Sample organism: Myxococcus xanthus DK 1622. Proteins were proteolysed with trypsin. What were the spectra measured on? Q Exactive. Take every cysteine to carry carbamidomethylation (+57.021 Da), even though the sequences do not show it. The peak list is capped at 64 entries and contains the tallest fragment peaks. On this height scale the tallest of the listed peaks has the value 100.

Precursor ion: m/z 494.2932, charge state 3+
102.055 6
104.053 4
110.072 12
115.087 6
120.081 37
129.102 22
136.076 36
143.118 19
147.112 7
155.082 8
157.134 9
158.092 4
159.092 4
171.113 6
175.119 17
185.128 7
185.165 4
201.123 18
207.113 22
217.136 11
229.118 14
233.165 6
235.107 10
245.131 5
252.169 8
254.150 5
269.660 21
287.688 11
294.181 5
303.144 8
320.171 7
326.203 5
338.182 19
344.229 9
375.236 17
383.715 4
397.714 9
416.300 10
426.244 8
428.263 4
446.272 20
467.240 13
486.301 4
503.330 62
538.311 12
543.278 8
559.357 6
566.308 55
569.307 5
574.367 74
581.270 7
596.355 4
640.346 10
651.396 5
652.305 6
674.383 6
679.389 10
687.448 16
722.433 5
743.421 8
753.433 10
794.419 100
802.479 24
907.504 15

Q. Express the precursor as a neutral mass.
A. With 1.00728 as the proton mass, (m/z − 1.00728) × 3 = 1479.858 Da.

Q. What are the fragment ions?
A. 147.112 -> y1 +K | 416.300 -> y3 +LR | 503.330 -> y4 +S | 252.169 -> y4^2+ | 574.367 -> y5 +A | 287.688 -> y5^2+ | 687.448 -> y6 +L | 344.229 -> y6^2+ | 802.479 -> y7 +D | 320.171 -> b2 +YR | 467.240 -> b3 +F | 566.308 -> b4 +V | 679.389 -> b5 +I | 794.419 -> b6 +D | 397.714 -> b6^2+ | 907.504 -> b7 +L | 129.102 -> y1-H2O | 486.301 -> y4-NH3 | 303.144 -> b2-NH3 | 538.311 -> a4 | 651.396 -> a5 | 157.134 -> internal-LA-CO | 185.128 -> internal-LA | 201.123 -> internal-SL | 229.118 -> internal-ID | 428.263 -> internal-ASLR | 120.081 -> immonium F | 136.076 -> immonium Y

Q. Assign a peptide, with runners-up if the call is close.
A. YRFVIDLASLRK
Chance of being right: 99%

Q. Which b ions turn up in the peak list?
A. b2, b3, b4, b5, b6 and b7.

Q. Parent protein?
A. Oxidoreductase, zinc-binding dehydrogenase family (MXAN_7323, Q1CVY7), residues 338 to 349.